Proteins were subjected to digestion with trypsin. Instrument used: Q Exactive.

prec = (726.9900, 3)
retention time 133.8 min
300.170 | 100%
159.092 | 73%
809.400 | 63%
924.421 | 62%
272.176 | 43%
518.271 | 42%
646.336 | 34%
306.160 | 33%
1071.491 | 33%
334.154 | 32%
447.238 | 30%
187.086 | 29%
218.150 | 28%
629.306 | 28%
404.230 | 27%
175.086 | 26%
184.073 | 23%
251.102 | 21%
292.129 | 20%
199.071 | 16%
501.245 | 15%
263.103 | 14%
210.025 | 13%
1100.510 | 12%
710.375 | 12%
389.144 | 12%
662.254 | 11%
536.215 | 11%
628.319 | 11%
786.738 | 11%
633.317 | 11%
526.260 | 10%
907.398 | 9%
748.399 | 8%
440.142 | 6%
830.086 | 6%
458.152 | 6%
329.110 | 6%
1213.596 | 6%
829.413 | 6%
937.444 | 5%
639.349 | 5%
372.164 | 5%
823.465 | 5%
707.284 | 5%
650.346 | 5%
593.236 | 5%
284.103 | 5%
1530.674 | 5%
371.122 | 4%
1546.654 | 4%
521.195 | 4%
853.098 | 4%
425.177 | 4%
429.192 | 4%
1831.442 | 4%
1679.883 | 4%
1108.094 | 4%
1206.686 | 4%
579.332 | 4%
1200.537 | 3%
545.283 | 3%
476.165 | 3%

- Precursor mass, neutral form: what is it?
  With 1.00728 as the proton mass, (m/z − 1.00728) × 3 = 2177.948 Da.

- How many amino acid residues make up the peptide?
  Residues: 17.

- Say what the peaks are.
  218.15	y2 +AK
404.23	y3 +W
518.27	y4 +N
646.34	y5 +Q
809.40	y6 +Y
924.42	y7 +D
1071.49	y8 +F
1200.54	y9 +E
1546.65	y13
300.17	b2 +LW
447.24	b3 +F
633.32	b4 +W
501.25	y4-NH3
629.31	y5-NH3
907.40	y7-NH3
272.18	a2
263.10	int(FD)
292.13	int(YQ)
306.16	int(WF-CO)
334.15	int(WF)
372.16	int(NWA)
389.14	int(WSD)
429.19	int(QNW)
536.22	int(FWSD)
159.09	imm W

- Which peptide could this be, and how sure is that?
  - LWFWSDGSEFDYQNWAK (prob. 99%)

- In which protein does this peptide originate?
  Serum lectin isoform 1 precursor isoform X1 (ssl-2, A0ABM3E246), residues 127 to 143; it is shared, with other genes numbering 2.

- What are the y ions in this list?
  y2, y3, y4, y5, y6, y7, y8, y9 and y13.

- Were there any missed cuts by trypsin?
  Missed cleavages: none.

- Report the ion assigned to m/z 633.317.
  For m/z 633.317, the assignment is b4: the first 4 residues (LWFW), charge 1+.